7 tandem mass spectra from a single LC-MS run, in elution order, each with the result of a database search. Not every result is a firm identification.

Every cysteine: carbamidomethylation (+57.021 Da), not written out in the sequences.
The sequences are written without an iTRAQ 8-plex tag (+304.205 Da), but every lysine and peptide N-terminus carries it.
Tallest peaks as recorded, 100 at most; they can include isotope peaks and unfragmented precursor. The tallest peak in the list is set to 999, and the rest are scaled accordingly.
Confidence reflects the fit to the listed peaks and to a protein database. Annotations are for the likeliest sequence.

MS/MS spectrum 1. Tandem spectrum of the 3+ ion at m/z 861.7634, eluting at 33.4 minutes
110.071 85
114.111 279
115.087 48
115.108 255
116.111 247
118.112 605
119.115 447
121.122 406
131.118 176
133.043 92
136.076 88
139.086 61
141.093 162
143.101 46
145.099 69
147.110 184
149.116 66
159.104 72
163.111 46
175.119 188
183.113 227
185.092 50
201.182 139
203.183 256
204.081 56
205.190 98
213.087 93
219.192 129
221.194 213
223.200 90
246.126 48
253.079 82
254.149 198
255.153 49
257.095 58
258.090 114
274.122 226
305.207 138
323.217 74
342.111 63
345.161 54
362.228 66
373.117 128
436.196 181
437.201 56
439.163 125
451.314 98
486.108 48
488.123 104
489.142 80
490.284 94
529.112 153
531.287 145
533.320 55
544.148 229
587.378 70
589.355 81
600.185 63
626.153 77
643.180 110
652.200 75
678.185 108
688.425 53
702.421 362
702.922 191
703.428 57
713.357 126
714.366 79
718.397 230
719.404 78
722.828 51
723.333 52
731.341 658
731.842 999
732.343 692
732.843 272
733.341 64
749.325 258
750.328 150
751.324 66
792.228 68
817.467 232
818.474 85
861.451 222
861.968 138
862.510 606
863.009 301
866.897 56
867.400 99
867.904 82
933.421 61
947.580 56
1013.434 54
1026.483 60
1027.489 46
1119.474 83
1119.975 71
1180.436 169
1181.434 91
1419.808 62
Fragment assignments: 114.111 -> tag reporter, 115.108 -> tag reporter, 116.111 -> tag reporter, 118.112 -> tag reporter, 119.115 -> tag reporter, 121.122 -> tag reporter, 133.043 -> imm C(cam), 136.076 -> imm Y, 342.111 -> y2, 362.228 -> b1, 439.163 -> y3, 490.284 -> b2, 589.355 -> b3, 702.421 -> b8 2+, 702.922 -> b8 2+ 13C, 703.428 -> b8 2+ 13C2, 718.397 -> b4, 719.404 -> b4 13C, 817.467 -> b5, 818.474 -> b5 13C, 933.421 -> y15 2+, 1180.436 -> y11, 1181.434 -> y11 13C
Interpretation: GQVEVPGKPPCEGGSGPCY
Confidence: 90%
Close rivals: none close

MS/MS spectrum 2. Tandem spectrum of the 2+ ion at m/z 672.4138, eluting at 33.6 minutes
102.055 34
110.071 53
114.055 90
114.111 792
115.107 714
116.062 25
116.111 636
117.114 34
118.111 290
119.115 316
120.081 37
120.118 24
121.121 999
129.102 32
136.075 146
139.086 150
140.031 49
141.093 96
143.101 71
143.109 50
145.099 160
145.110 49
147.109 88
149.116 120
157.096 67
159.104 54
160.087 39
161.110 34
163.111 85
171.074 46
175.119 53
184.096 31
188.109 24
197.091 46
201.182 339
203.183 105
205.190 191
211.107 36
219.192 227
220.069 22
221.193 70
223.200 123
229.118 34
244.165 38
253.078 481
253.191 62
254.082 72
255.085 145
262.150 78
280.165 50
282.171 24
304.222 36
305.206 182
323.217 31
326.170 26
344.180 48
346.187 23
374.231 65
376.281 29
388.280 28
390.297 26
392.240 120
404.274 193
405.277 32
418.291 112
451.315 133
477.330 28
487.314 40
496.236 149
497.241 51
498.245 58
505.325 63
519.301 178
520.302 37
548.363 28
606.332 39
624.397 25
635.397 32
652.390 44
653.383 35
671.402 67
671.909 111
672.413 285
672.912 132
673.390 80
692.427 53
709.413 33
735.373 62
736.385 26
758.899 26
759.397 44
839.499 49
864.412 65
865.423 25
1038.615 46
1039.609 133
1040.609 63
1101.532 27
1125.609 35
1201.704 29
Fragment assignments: 114.111 -> tag reporter, 115.107 -> tag reporter, 116.111 -> tag reporter, 117.114 -> tag reporter, 118.111 -> tag reporter, 119.115 -> tag reporter, 120.118 -> tag reporter, 121.121 -> tag reporter, 392.240 -> b1, 451.315 -> y1, 477.330 -> a2, 487.314 -> b2-H2O, 505.325 -> b2, 624.397 -> a3, 635.397 -> y3, 652.390 -> b3, 692.427 -> y4, 709.413 -> b4, 839.499 -> y5
Interpretation: SIFGPSK
Confidence: 70%
Close rivals: none close

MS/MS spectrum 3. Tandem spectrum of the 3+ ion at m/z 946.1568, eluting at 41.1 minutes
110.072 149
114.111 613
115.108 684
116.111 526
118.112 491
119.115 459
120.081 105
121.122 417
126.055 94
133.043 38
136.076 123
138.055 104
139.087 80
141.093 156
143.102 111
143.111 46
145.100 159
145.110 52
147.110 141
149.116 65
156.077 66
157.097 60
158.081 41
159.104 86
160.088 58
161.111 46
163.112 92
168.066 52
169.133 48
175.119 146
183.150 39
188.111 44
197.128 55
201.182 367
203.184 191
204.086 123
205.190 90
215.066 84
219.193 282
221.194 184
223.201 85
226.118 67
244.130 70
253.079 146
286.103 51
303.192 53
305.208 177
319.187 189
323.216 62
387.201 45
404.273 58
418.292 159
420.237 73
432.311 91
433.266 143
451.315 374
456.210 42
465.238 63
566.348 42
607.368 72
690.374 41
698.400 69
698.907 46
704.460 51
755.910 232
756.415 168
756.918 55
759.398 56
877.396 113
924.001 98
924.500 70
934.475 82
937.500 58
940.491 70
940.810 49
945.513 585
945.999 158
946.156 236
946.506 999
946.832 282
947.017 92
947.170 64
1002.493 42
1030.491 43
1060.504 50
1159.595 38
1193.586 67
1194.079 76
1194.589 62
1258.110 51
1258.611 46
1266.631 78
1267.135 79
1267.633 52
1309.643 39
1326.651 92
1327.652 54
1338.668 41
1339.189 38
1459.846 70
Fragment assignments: 114.111 -> tag reporter, 115.108 -> tag reporter, 116.111 -> tag reporter, 118.112 -> tag reporter, 119.115 -> tag reporter, 121.122 -> tag reporter, 433.266 -> b1, 451.315 -> y1, 566.348 -> y2, 690.374 -> b3, 698.400 -> y9 2+, 698.907 -> y9 2+ 13C, 755.910 -> y10 2+, 756.415 -> y10 2+ 13C, 756.918 -> y10 2+ 13C2, 759.398 -> b4-H2O, 937.500 -> y13 2+, 940.491 -> p-NH3 3+, 946.156 -> p 3+, 1193.586 -> b18 2+, 1194.079 -> b18 2+ 13C, 1194.589 -> b18 2+ 13C2, 1309.643 -> b9-NH3, 1326.651 -> b9, 1327.652 -> b9 13C
Interpretation: QQESVSFTN(deam)DRQGFELVDK
Confidence: 98%
Close rivals: none close

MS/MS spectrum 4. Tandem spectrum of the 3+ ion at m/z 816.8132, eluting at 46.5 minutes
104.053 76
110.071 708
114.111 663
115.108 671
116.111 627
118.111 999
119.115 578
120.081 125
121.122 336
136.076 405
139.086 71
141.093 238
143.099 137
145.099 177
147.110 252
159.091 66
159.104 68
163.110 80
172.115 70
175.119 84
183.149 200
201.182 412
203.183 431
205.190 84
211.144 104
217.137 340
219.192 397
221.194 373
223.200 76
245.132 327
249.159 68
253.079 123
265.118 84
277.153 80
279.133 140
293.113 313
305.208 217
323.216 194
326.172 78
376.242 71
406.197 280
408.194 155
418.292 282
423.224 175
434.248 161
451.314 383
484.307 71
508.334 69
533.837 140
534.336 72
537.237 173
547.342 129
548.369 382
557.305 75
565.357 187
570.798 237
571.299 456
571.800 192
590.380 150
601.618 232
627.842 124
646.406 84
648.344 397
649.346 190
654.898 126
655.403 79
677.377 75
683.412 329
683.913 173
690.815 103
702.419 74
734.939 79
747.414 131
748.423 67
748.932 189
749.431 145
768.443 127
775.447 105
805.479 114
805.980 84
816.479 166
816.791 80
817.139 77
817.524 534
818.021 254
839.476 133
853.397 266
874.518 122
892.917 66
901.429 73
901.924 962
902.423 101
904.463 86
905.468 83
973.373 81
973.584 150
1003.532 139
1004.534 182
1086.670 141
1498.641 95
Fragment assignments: 104.053 -> imm M, 114.111 -> tag reporter, 115.108 -> tag reporter, 116.111 -> tag reporter, 118.111 -> tag reporter, 119.115 -> tag reporter, 121.122 -> tag reporter, 451.314 -> y1, 484.307 -> b3 2+, 533.837 -> b4 2+, 534.336 -> b4 2+ 13C, 590.380 -> b5 2+, 654.898 -> b6 2+, 655.403 -> b6 2+ 13C, 683.412 -> b7 2+, 683.913 -> b7 2+ 13C, 748.932 -> b8 2+, 749.431 -> b8 2+ 13C, 768.443 -> y4, 805.479 -> b9 2+, 805.980 -> b9 2+ 13C, 839.476 -> y5
Interpretation: KETVLEGMLASTEK
Confidence: 90%
Close rivals: none close

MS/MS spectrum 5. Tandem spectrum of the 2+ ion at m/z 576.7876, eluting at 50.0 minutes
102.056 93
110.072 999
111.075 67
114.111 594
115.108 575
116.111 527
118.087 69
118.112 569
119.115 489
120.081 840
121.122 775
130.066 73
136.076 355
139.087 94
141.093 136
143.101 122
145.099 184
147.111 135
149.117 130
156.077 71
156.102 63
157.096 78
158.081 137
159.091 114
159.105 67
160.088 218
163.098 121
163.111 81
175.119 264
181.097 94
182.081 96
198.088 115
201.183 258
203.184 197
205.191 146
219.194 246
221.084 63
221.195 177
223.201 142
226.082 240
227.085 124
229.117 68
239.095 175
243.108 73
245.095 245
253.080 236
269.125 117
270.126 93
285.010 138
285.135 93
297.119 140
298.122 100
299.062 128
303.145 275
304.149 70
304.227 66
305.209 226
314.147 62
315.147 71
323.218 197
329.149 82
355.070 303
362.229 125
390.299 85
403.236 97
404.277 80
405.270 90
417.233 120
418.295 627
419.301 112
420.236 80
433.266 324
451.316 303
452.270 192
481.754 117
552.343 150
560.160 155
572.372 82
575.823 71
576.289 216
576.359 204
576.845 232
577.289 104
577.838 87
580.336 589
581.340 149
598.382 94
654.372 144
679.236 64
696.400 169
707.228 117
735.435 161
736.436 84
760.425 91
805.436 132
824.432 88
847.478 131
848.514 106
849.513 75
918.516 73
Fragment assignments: 114.111 -> tag reporter, 115.108 -> tag reporter, 116.111 -> tag reporter, 118.112 -> tag reporter, 119.115 -> tag reporter, 121.122 -> tag reporter, 136.076 -> imm Y, 182.081 -> y1, 305.209 -> cleaved tag, 329.149 -> y2, 362.229 -> b1, 405.270 -> a2, 433.266 -> b2, 552.343 -> a3, 580.336 -> b3, 581.340 -> b3 13C, 760.425 -> b5-CH4SO, 824.432 -> b5
Interpretation: GAFPM(ox)FY
Confidence: 35%
Close rivals: none close

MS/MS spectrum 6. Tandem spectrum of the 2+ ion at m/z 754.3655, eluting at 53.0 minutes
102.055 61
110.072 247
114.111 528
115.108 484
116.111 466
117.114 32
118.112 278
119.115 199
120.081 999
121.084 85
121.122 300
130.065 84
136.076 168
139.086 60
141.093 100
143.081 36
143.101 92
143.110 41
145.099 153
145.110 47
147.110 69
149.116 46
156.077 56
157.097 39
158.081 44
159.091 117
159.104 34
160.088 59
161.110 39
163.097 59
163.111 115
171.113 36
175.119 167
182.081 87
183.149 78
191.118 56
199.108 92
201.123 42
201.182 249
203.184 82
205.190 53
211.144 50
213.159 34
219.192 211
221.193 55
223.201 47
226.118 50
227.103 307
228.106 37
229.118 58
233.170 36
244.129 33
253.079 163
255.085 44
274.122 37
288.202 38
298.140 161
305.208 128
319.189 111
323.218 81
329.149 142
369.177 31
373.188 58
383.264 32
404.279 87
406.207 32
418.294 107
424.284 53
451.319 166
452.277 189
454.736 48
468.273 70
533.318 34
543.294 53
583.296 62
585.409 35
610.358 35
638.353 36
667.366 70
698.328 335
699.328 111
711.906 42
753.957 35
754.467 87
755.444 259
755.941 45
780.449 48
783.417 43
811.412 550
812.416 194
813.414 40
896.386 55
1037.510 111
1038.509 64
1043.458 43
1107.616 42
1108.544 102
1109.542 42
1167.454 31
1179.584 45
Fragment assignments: 102.055 -> imm E, 114.111 -> tag reporter, 115.108 -> tag reporter, 116.111 -> tag reporter, 117.114 -> tag reporter, 118.112 -> tag reporter, 119.115 -> tag reporter, 121.122 -> tag reporter, 136.076 -> imm Y, 182.081 -> y1, 298.140 -> int(PEA), 329.149 -> y2, 369.177 -> int(PEAA), 468.273 -> b1, 583.296 -> b2, 698.328 -> b3, 699.328 -> b3 13C, 783.417 -> a4, 811.412 -> b4, 812.416 -> b4 13C, 813.414 -> b4 13C2, 1037.510 -> b6, 1038.509 -> b6 13C, 1108.544 -> b7, 1109.542 -> b7 13C, 1179.584 -> b8
Interpretation: YDDLPEAAFY
Confidence: 99%
Close rivals: none close

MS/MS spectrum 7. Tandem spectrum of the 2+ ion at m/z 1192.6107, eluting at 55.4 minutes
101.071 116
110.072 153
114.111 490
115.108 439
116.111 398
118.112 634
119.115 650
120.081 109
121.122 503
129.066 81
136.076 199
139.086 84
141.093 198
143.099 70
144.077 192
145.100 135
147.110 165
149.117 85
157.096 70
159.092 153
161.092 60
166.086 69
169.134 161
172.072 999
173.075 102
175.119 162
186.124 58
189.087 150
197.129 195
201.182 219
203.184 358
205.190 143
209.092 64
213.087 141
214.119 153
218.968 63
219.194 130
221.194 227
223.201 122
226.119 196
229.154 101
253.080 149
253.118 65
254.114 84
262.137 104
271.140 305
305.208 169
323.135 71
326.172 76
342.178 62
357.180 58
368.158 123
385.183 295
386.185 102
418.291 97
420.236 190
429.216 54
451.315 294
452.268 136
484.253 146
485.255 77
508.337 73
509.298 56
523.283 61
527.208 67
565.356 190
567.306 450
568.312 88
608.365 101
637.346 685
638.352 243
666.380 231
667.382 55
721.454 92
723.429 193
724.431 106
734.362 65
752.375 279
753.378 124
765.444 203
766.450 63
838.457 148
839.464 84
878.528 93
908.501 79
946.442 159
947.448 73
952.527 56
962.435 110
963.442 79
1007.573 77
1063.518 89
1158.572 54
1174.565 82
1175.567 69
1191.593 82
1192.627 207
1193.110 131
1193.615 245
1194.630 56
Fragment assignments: 101.071 -> imm Q, 114.111 -> tag reporter, 115.108 -> tag reporter, 116.111 -> tag reporter, 118.112 -> tag reporter, 119.115 -> tag reporter, 121.122 -> tag reporter, 136.076 -> imm Y, 159.092 -> imm W, 175.119 -> y1, 567.306 -> b2, 568.312 -> b2 13C, 637.346 -> y4, 638.352 -> y4 13C, 666.380 -> b3, 667.382 -> b3 13C, 752.375 -> y5, 753.378 -> y5 13C, 765.444 -> b4, 766.450 -> b4 13C, 878.528 -> b5, 1007.573 -> b6, 1063.518 -> y8, 1174.565 -> y9-NH3, 1175.567 -> y9-NH3 13C
Interpretation: FDVVLEADQPVDN(deam)YWIR
Confidence: 99%
Close rivals: none close

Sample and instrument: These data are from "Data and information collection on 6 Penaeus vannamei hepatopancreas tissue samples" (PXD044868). The origin of the sample is Penaeus vannamei. Digest: trypsin. The experiment used Q Exactive HF as its mass spectrometer.